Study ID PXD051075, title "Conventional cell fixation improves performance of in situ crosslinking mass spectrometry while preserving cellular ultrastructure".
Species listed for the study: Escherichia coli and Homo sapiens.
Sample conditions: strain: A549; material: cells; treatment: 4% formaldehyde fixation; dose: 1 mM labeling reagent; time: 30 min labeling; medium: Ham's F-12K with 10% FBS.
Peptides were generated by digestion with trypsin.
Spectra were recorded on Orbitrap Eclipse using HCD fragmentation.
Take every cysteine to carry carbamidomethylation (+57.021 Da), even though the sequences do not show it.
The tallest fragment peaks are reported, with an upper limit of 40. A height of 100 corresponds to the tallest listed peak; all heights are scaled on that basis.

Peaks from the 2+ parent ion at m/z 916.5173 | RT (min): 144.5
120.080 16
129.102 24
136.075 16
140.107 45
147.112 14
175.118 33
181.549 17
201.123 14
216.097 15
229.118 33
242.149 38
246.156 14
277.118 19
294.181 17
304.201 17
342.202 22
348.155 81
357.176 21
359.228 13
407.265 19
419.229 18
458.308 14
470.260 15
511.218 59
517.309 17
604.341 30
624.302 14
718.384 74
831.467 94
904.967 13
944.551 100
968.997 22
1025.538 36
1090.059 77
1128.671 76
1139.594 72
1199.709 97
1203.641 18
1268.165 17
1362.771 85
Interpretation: LDLQYAK[Propionyl]LLNSSK[Propionyl]AR
Estimated confidence: very likely
Molecular formula: C82H138N22O25
Organism: Homo sapiens
Neutral mass: 1831.020 Da
Fragment matches:
175.118: y1
246.156: y2
517.309: y4
604.341: y5
718.384: y6
831.467: y7
944.551: y8
1128.671: y9
1199.709: y10
1362.771: y11
229.118: b2
342.202: b3
470.260: b4
201.123: a2
242.149: internal-LQ
357.176: internal-DLQ
419.229: internal-YAK[Propionyl]
136.075: immonium Y